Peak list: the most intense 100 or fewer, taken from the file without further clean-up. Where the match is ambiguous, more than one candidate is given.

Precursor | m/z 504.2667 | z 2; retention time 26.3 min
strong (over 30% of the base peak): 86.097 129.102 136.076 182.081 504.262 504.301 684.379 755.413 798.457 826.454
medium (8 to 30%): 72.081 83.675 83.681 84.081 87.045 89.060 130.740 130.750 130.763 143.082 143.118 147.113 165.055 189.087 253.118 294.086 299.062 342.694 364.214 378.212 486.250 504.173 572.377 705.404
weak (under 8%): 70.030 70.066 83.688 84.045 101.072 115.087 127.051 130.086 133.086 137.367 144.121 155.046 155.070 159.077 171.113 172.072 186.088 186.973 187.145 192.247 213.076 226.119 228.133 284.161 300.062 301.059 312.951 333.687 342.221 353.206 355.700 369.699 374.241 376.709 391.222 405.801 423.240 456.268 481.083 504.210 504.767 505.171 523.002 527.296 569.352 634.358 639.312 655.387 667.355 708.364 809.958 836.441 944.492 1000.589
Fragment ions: 182.081 [y1 +Y], 253.118 [y2 +A], 708.364 [y6], 172.072 [b2 +GN], 456.268 [b4 +KR], 569.352 [b5 +L], 684.379 [b6 +D], 342.694 [b6^2], 755.413 [b7 +A], 378.212 [b7^2], 826.454 [b8 +A], 155.046 [b2-17], 667.355 [b6-17], 333.687 [b6-18^2], 369.699 [b7-17^2], 798.457 [a8], 84.081 [K-17 immonium], 86.097 [L/I immonium], 136.076 [Y immonium]
First choice: GNKRLDAAY
Confidence in the match: secure, 99%
PTMs: none
Chemical formula: C43H70N14O14
Calculated monoisotopic mass: 1006.5196 Da
Precursor error: -0.7 ppm
Share of listed intensity explained: 44%
Cleavages seen: 7 of 8
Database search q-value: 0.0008

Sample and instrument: Sample from Homo sapiens. The sample: material: lung tumor tissue; clinical group: non-small cell lung carcinoma; extract: MHC class I immunoprecipitation (W6/32), eluted peptides. Proteolytic digestion was not part of the sample preparation. Mass spectrometer used: orbitrap.